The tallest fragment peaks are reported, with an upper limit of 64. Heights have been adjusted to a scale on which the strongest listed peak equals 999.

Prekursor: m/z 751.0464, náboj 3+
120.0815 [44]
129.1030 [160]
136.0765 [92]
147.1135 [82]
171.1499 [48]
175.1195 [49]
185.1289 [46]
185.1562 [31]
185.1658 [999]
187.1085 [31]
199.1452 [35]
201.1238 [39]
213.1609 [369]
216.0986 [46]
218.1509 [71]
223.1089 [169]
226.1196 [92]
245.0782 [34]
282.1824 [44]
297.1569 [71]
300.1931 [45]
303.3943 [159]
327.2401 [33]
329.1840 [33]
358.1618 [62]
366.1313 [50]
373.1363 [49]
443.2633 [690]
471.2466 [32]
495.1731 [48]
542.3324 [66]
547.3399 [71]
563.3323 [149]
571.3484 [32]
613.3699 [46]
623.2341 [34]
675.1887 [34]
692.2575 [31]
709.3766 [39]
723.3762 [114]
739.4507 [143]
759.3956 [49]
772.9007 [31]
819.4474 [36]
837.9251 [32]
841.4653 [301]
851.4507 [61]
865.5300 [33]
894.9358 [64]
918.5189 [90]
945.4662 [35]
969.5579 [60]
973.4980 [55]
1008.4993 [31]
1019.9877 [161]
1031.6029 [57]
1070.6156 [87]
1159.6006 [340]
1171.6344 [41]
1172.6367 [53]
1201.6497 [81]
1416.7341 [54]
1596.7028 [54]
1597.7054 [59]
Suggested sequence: LVSYDEQSQMTKPMAVPQAK - firm
Mods: none | Elemental formula: C97H159N25O32S2 | Calculated mass: 2250.1024 Da | Precursor error: +6.6 ppm | Explained intensity: 63% | Bonds covered: 14 of 19 | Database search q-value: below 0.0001 | Source protein: Mitochondrial calcium uptake 3, isoform D (MICU3, A0A0B4KHF1) | Residues: 240-259 | Taxon: Drosophila melanogaster | Observed mass: 2250.117 Da | Order not fixed by the main ion series: L1-V2, D5-E6, S8-Q9, P13-M14, P17-Q18
Fragment ions: 129.1030 is y1-H2O, 136.0765 is Y immonium, 147.1135 is y1, 185.1658 is a2, 187.1085 is internal VS, 201.1238 is y2-NH3, 213.1609 is b2, 216.0986 is internal QS, 218.1509 is y2, 226.1196 is internal PQ, 245.0782 is internal DE, 282.1824 is b3-H2O, 297.1569 is internal PQA, 300.1931 is b3, 329.1840 is y3-NH3, 366.1313 is internal SYD, 373.1363 is internal DEQ, 443.2633 is y4, 495.1731 is internal SYDE, 542.3324 is y5, 613.3699 is y6, 772.9007 is y14(2+), 841.4653 is y8, 894.9358 is y16(2+), 969.5579 is y9, 1019.9877 is y18(2+), 1070.6156 is y10, 1201.6497 is y11, 1416.7341 is y13

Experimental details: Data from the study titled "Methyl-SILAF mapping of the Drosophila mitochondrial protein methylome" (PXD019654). The origin of the sample is Drosophila melanogaster. Digestion was done with trypsin. Method used for fragmentation: HCD.